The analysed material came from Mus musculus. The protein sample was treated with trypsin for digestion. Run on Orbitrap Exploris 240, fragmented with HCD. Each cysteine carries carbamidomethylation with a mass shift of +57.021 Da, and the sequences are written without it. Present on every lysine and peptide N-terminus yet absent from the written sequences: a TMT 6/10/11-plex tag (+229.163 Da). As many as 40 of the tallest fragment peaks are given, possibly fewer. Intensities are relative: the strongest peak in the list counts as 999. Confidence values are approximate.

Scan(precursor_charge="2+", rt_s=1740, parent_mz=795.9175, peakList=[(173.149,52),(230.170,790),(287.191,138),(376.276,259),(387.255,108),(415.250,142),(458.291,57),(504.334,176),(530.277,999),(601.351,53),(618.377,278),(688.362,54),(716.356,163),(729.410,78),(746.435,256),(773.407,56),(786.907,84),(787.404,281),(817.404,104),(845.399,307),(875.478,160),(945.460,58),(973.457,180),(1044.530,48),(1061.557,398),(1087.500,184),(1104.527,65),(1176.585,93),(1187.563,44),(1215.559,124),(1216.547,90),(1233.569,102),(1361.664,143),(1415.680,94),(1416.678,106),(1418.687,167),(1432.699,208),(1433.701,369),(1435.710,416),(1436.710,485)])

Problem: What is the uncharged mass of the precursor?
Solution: 1589.820 Da. Working: subtract the proton mass 1.00728 from the m/z, then multiply by 2.

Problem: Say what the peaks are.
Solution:
376.28 y1+
504.33 y2+
618.38 y3+
746.44 y4+
875.48 y5+
1061.56 y6+
1176.59 y7+
287.19 b1+
415.25 b2+
530.28 b3+
716.36 b4+
845.40 b5+
973.46 b6+
1087.50 b7+
1215.56 b8+
601.35 y3-NH3+
729.41 y4-NH3+
1044.53 y6-NH3+
387.26 a2+
688.36 a4+
817.40 a5+
945.46 a6+
1187.56 a8+
786.91 prec-H2O++
787.40 prec-NH3++
230.17 whole tag

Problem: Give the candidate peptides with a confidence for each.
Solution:
1. GQDWEQNQK (0.99)

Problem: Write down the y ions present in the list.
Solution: y1, y2, y3, y4, y5, y6 and y7.

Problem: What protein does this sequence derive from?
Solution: Deaminated glutathione amidase (Nit1, Q8VDK1), residues 129 to 137.

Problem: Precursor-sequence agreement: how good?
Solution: Error in ppm: +0.1 (calculated m/z 795.9175).

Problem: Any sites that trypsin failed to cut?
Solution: No, none.